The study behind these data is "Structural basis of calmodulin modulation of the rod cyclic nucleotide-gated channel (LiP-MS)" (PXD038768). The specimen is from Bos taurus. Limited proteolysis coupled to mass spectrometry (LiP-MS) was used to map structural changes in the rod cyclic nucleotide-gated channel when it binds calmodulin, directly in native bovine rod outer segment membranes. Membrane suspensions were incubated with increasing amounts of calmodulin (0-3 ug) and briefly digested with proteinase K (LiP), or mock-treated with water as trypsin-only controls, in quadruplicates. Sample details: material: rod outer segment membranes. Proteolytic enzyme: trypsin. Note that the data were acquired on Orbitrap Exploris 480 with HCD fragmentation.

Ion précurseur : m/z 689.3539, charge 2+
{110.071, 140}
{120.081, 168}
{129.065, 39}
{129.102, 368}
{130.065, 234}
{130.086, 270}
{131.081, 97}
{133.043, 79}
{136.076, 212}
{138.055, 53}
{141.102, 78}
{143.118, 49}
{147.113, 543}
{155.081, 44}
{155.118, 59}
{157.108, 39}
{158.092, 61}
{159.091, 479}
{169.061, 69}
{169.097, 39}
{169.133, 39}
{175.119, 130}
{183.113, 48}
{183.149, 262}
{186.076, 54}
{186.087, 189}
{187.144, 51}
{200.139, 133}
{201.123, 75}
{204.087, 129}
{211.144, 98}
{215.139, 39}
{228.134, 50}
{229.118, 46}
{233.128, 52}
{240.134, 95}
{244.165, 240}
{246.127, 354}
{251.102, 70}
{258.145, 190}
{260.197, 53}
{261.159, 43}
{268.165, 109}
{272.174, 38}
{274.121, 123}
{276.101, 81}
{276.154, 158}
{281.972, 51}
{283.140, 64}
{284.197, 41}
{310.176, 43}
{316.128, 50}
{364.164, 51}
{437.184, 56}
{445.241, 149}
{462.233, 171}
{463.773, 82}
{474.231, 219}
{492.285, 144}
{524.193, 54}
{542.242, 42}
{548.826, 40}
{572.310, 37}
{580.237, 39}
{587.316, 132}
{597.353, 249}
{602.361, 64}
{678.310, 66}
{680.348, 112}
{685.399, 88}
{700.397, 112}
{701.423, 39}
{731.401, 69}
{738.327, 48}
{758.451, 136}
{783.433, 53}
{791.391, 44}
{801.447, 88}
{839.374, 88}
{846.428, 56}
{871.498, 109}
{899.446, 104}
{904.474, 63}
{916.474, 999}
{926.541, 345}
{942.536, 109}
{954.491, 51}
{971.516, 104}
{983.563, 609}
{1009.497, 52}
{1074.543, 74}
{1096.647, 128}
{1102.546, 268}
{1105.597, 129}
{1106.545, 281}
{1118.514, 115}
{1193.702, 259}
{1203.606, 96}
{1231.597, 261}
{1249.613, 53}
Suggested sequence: RTTDLLTDWEK, 99%
Formula: C60H96N16O21 | Matched intensity: 37% | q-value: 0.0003
Explained peaks: y1 at 147.113, y2 at 276.154, y3 at 462.233, y5 at 678.310, y6 at 791.391, y7 at 904.474, b4 at 474.231, b5 at 587.316, b6 at 700.397, b7 at 801.447, b8 at 916.474, b9 at 1102.546, b10 at 1231.597, y1-H2O at 129.102, y1-NH3 at 130.086, y2-H2O at 258.145, b7-H2O at 783.433, b8-NH3 at 899.446, a10 at 1203.606, prec-H2O(2+) at 680.348, imm(W) at 159.091